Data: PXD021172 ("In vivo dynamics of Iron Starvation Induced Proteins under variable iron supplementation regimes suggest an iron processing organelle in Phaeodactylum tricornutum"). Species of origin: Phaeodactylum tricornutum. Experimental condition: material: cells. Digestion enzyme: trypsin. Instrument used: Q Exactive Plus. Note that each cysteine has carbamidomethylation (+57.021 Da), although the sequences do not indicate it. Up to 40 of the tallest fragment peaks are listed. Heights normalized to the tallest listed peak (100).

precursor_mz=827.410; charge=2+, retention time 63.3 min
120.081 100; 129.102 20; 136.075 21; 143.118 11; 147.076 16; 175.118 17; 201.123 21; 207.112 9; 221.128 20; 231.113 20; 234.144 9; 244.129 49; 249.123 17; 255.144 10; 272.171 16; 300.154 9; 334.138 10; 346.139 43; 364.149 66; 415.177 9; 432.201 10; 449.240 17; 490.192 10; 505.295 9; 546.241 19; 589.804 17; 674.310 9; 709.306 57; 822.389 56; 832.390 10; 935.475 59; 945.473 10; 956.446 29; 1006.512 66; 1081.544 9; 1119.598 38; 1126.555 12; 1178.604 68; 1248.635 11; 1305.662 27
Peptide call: GGSFGELALLYNCPR, 0.99
Formula: C73H112N20O22S | Calculated monoisotopic mass: 1652.7981 Da | Matched intensity: 51% | Taxon: Phaeodactylum tricornutum | Measured neutral mass: 1652.805 Da
Ion assignments:
120.081 100 <immonium F>; 129.102 20 <?>; 136.075 21 <immonium Y>; 143.118 11 <?>; 147.076 16 <?>; 175.118 17 <y1>; 201.123 21 <?>; 207.112 9 <?>; 221.128 20 <?>; 231.113 20 <?>; 234.144 9 <?>; 244.129 49 <?>; 249.123 17 <?>; 255.144 10 <y2-17>; 272.171 16 <y2>; 300.154 9 <int. GEL>; 334.138 10 <int. FGE>; 346.139 43 <?>; 364.149 66 <?>; 415.177 9 <y3-17>; 432.201 10 <y3>; 449.240 17 <?>; 490.192 10 <?>; 505.295 9 <?>; 546.241 19 <y4>; 589.804 17 <?>; 674.310 9 <?>; 709.306 57 <y5>; 822.389 56 <y6>; 832.390 10 <?>; 935.475 59 <y7>; 945.473 10 <?>; 956.446 29 <?>; 1006.512 66 <y8>; 1081.544 9 <?>; 1119.598 38 <y9>; 1126.555 12 <?>; 1178.604 68 <?>; 1248.635 11 <y10>; 1305.662 27 <y11>